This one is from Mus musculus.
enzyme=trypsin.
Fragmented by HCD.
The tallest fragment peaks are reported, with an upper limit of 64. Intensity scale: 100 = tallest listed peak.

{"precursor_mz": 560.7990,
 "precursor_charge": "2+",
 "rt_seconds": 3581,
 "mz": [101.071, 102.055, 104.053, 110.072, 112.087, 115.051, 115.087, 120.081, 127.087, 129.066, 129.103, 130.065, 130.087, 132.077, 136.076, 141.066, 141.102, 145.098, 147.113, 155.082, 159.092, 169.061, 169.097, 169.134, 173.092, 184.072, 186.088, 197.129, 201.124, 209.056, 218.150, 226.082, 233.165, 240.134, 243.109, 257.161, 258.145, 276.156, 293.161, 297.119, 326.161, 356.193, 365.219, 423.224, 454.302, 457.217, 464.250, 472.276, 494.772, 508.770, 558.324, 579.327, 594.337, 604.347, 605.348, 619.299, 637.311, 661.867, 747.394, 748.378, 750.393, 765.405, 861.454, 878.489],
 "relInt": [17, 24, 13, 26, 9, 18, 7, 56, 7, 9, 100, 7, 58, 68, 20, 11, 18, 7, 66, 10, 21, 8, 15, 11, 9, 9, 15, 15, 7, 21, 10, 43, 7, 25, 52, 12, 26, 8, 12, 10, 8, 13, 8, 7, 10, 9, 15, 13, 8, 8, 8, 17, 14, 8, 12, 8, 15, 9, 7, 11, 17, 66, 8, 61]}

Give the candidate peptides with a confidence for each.
NQLWRFEK - confident, 99%

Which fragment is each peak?
147.11 = y1 | 276.16 = y2 | 423.22 = y3 | 579.33 = y4 | 765.41 = y5 | 878.49 = y6 | 243.11 = b2 | 356.19 = b3 | 129.10 = y1-H2O | 130.09 = y1-NH3 | 258.15 = y2-H2O | 747.39 = y5-H2O | 748.38 = y5-NH3 | 861.45 = y6-NH3 | 494.77 = y7-H2O 2+ | 226.08 = b2-NH3 | 619.30 = int. WRFE | 101.07 = imm(Q) | 102.06 = imm(E) | 112.09 = imm(R-NH3) | 120.08 = imm(F) | 159.09 = imm(W)